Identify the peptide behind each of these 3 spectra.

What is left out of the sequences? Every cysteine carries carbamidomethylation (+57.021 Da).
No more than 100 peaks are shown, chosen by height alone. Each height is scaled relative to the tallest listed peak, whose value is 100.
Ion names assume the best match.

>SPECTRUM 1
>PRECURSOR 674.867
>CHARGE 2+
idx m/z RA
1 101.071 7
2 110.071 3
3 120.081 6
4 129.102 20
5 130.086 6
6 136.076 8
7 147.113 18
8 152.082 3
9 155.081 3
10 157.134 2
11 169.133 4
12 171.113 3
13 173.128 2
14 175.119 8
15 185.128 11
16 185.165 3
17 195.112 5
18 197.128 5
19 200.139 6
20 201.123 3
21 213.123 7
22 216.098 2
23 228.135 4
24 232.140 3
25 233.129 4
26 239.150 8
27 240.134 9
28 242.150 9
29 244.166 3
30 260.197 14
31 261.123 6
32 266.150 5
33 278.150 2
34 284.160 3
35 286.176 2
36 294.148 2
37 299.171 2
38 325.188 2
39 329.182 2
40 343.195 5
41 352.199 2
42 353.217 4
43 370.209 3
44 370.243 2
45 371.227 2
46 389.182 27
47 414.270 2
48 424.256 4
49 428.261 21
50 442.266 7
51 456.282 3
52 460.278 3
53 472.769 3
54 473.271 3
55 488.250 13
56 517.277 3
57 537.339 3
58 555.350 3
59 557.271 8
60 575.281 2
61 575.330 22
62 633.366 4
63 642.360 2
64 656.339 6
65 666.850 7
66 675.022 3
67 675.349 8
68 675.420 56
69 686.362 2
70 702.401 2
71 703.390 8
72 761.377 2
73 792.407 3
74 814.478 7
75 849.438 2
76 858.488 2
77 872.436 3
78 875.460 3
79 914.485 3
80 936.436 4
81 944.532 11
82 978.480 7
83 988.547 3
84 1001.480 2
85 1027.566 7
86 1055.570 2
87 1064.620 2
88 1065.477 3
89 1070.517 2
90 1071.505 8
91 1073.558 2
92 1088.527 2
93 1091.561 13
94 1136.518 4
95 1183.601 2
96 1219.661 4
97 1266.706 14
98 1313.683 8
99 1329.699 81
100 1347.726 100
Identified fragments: 147.113 -> y1 +K, 260.197 -> y2 +L, 460.278 -> y4 +AE, 702.401 -> y6 +EI, 849.438 -> y7 +M[+15.9949], 978.480 -> y8 +E, 1091.561 -> y9 +L, 1219.661 -> y10 +K, 370.243 -> b3 +QKL, 1088.527 -> b9, 129.102 -> y1-H2O, 130.086 -> y1-NH3, 371.227 -> y3-H2O, 442.266 -> y4-H2O, 555.350 -> y5-H2O, 343.195 -> y6-NH3++, 914.485 -> y8-CH4SO, 1027.566 -> y9-CH4SO, 1073.558 -> y9-H2O, 239.150 -> b2-H2O, 240.134 -> b2-NH3, 353.217 -> b3-NH3, 1070.517 -> b9-H2O, 1071.505 -> b9-NH3, 1183.601 -> b10-H2O, 101.071 -> a1, 642.360 -> precursor-CH4SO++
Likeliest peptide: QKLEM[+15.9949]EIAELK selected as M+1
Est. probability: 99%
PTMs: oxidation on M5; Elemental formula: C58H102N14O20S

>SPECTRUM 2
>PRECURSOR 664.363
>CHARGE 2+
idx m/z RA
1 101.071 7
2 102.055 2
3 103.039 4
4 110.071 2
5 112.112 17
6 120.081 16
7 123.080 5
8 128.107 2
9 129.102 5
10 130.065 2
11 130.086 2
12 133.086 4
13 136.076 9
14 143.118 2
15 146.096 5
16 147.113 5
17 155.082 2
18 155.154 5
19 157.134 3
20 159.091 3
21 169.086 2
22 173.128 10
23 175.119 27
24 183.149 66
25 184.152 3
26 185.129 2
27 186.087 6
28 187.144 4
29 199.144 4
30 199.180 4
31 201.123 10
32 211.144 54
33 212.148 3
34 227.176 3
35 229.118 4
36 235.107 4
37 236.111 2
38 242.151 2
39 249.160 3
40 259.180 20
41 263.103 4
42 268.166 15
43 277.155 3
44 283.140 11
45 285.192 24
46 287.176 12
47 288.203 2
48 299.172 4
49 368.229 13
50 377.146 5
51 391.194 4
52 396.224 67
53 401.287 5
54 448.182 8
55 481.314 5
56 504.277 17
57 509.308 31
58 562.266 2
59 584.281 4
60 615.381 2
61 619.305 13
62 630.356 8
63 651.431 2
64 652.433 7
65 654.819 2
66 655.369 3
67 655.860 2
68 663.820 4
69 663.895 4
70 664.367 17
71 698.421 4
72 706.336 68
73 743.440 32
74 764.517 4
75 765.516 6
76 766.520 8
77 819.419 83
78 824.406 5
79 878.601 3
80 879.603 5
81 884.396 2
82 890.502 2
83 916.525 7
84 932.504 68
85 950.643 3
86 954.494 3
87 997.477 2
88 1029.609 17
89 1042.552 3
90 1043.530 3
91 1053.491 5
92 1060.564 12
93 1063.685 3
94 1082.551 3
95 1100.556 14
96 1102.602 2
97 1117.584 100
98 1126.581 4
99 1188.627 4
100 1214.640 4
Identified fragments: 175.119 -> y1 +R, 391.194 -> y3 +TD, 504.277 -> y4 +L, 619.305 -> y5 +D, 706.336 -> y6 +S, 819.419 -> y7 +L, 932.504 -> y8 +L, 1060.564 -> y9 +Q, 1117.584 -> y10 +G, 1188.627 -> y11 +A, 211.144 -> b2 +[+26.0157]-LA, 268.166 -> b3 +G, 396.224 -> b4 +Q, 509.308 -> b5 +L, 1042.552 -> y9-H2O, 1043.530 -> y9-NH3, 1100.556 -> y10-NH3, 112.112 -> a1, 183.149 -> a2, 368.229 -> a4, 481.314 -> a5, 664.367 -> precursor++, 173.128 -> int(LS-CO), 186.087 -> int(GQ), 199.180 -> int(LL-CO), 201.123 -> int(LS), 227.176 -> int(LL), 229.118 -> int(DL), 242.151 -> int(QL), 299.172 -> int(GQL), 101.071 -> immonium Q, 184.152 -> a2 M+1, 212.148 -> b2 M+1
Likeliest peptide: [+26.0157]-LAGQLLSDLTDR
Est. probability: 90%
PTMs: an acetaldehyde adduct on the N-terminus

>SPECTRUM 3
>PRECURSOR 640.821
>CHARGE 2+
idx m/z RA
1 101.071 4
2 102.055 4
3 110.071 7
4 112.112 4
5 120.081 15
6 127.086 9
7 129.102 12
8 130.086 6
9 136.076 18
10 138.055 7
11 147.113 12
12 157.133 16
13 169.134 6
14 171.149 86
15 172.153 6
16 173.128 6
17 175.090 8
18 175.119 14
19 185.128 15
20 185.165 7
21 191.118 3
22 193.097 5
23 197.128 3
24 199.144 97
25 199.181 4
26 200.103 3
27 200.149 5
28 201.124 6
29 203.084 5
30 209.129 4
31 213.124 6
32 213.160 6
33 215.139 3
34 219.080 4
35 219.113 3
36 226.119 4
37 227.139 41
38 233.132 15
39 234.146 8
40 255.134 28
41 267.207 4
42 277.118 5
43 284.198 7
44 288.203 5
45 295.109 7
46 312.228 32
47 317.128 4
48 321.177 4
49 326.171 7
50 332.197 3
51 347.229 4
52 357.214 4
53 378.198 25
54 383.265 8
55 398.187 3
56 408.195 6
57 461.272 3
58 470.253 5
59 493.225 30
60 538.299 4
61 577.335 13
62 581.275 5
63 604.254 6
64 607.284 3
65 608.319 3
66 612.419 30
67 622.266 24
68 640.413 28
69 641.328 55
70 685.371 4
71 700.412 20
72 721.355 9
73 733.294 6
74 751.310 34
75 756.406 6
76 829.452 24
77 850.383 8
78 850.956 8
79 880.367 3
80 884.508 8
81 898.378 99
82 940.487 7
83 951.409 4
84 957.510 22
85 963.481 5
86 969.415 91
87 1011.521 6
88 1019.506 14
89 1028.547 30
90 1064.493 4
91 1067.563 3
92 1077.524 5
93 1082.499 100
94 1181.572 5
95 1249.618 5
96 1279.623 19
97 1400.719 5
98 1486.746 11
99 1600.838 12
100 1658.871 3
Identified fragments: 147.113 -> y1 +K, 234.146 -> y2 +S, 321.177 -> y3 +S, 378.198 -> y4 +G, 493.225 -> y5 +N[+0.9840], 622.266 -> y6 +E, 751.310 -> y7 +E, 898.378 -> y8 +F, 969.415 -> y9 +A, 1082.499 -> y10 +L, 1181.572 -> y11 +V, 199.144 -> b2 +VV, 312.228 -> b3 +L, 383.265 -> b4 +A, 129.102 -> y1-H2O, 130.086 -> y1-NH3, 604.254 -> y6-H2O, 733.294 -> y7-H2O, 880.367 -> y8-H2O, 951.409 -> y9-H2O, 1064.493 -> y10-H2O, 171.149 -> a2, 157.133 -> int(LA-CO), 185.128 -> int(LA), 185.165 -> int(VL-CO), 191.118 -> int(AF-CO), 213.160 -> int(VL), 219.113 -> int(AF), 277.118 -> int(FE), 284.198 -> int(VLA), 332.197 -> int(LAF), 102.055 -> immonium E, 120.081 -> immonium F, 172.153 -> a2 M+1, 200.149 -> b2 M+1
Likeliest peptide: VVLAFEEN[+0.9840]GSSK
Est. probability: 99%
PTMs: deamidation on N8; Elemental formula: C56H89N13O21

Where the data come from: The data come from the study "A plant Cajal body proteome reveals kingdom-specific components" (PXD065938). Origin (species): Nicotiana benthamiana. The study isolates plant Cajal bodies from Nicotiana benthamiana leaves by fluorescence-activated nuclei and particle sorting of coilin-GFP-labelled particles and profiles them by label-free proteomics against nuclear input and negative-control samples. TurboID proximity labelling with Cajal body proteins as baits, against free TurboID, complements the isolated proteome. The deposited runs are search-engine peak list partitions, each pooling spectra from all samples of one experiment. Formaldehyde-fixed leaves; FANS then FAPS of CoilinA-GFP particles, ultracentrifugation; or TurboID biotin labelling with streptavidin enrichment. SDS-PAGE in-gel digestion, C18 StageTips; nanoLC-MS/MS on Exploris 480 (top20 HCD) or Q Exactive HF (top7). Proteins were proteolysed with trypsin. The software merged each recognised isotope cluster into one peak at charge 1.